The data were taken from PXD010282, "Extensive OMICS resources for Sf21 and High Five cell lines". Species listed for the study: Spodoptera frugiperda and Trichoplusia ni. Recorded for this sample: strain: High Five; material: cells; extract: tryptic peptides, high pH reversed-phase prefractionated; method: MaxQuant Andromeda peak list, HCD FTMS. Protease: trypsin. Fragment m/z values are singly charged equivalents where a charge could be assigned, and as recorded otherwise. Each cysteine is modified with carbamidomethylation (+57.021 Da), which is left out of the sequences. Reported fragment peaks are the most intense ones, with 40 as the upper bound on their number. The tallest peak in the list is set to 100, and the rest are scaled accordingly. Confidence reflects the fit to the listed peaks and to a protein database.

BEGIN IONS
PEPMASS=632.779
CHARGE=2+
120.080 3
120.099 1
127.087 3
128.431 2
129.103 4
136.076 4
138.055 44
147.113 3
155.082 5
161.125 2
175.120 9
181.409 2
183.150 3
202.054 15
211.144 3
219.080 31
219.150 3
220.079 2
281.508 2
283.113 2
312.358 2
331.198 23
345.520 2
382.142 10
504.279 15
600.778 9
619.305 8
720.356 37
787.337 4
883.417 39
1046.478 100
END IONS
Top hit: AM[Oxidation]YYTDSLER [99%]
Elemental formula: C54H81N13O20S
Explained intensity: 68%
Bonds covered: 6 of 9
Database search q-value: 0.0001
From protein: Regucalcin (LOC113500261, A0A7E5W7X7)
Fragment matches:
- y1, 175.120
- y4, 504.279
- y5, 619.305
- y6, 720.356
- y7, 883.417
- y8, 1046.478
- b2, 219.080
- b3, 382.142
- b2-CH4SO, 155.082
- precursor-CH4SO 2+, 600.778
- imm. Y, 136.076